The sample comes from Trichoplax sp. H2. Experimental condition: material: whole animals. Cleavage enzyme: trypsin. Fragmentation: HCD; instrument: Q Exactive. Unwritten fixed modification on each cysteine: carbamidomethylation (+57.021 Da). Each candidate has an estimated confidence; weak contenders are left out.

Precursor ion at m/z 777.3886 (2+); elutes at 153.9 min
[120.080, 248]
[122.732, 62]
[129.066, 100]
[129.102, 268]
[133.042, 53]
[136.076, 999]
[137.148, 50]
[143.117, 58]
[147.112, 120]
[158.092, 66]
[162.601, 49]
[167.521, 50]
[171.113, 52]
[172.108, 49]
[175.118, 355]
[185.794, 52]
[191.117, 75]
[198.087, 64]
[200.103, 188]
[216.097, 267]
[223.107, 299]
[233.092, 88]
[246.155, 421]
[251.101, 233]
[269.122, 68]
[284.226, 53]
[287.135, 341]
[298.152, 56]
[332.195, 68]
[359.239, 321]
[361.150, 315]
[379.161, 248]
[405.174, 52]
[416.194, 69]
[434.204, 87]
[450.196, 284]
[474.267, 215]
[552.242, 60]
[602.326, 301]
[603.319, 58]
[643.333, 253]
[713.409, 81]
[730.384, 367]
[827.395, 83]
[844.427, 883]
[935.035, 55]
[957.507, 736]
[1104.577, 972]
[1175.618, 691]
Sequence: YSQAFLNQQDIAR
Reliability: 0.99
Lower-ranked matches: -
PTMs: none
Molecular formula: C68H104N20O22
Calculated mass: 1552.7634 Da
Matched intensity: 87%
Bond coverage: 11 of 12
Order taken from the database: Y1-S2
Assignments: 120.080 imm F, 136.076 imm Y, 158.092 y1-NH3, 172.108 internal-QA-CO, 175.118 y1, 198.087 internal-SQ-H2O, 200.103 internal-QA, 216.097 internal-SQ, 223.107 a2, 233.092 b2-H2O, 246.155 y2, 251.101 b2, 269.122 internal-SQA-H2O, 287.135 internal-SQA, 332.195 internal-AFL, 359.239 y3, 361.150 b3-H2O, 379.161 b3, 434.204 internal-SQAF, 450.196 b4, 474.267 y4, 602.326 y5, 643.333 y11-H2O++, 730.384 y6, 827.395 y7-NH3, 844.427 y7, 957.507 y8, 1104.577 y9, 1175.618 y10